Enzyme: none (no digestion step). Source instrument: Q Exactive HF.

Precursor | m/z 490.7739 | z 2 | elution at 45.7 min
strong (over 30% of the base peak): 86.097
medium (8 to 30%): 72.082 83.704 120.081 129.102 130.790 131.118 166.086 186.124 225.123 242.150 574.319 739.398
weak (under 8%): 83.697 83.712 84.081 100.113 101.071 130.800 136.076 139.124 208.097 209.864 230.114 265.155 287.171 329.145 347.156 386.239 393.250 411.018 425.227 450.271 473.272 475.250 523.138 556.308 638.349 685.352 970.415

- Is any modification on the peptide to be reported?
  None to report.

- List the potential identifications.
  * IQTSTGKVF (firm, 99%)

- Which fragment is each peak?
  72.082 = Imm-V, 84.081 = Imm-K-NH3, 86.097 = Imm-L/I, 101.071 = Imm-Q, 120.081 = Imm-F, 166.086 = y1, 186.124 = internal GK, 225.123 = b2-NH3, 230.114 = internal QT, 242.150 = b2, 265.155 = y2, 287.171 = internal TGK, 347.156 = internal TSTG, 386.239 = internal TGKV, 393.250 = y3, 425.227 = y8-H2O^2, 450.271 = y4, 638.349 = y6, 739.398 = y7

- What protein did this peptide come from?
  Iron-responsive element-binding protein 2 (IREB2, P48200), residues 926 to 934.

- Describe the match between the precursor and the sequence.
  m/z calculated: 490.7742. Resulting error: -0.6 ppm.

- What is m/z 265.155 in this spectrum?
  The peak at m/z 265.155 is assigned to y2, which represents the last 2 residues (VF), charge 1+.